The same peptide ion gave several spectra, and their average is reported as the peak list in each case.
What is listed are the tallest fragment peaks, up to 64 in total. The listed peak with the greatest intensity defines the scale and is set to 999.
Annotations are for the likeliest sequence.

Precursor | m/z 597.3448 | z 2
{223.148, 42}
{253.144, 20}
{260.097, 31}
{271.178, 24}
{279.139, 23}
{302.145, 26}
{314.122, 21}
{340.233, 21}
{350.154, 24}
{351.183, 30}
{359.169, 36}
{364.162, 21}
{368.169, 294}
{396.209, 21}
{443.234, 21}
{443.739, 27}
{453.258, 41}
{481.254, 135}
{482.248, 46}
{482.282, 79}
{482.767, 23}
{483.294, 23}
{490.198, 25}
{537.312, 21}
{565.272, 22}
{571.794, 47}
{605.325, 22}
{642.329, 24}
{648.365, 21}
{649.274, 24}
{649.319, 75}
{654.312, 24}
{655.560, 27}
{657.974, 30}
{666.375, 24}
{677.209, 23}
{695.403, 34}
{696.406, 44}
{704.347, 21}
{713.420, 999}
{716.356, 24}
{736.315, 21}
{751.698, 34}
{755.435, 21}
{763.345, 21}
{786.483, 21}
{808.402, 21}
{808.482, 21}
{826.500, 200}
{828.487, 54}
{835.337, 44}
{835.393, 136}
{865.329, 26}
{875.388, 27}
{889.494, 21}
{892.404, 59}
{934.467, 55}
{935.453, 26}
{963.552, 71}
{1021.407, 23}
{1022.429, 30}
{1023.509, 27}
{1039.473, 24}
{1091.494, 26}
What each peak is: 713.420 is y7+; 826.500 is y8+; 963.552 is y9+; 482.282 is y9++; 368.169 is b3+; 481.254 is b4+; 695.403 is y7-H2O+; 808.482 is y8-H2O+; 350.154 is b3-H2O+; 453.258 is a4+
Candidate peptides:
#1 MVHIPTGIAVR, 0.90
PTMs: none
Elemental formula: C53H92N16O13S
Monoisotopic mass: 1192.6750 Da
Matched intensity: 53%

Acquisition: Origin (species): Zea mays. Fragmentation technique: CID.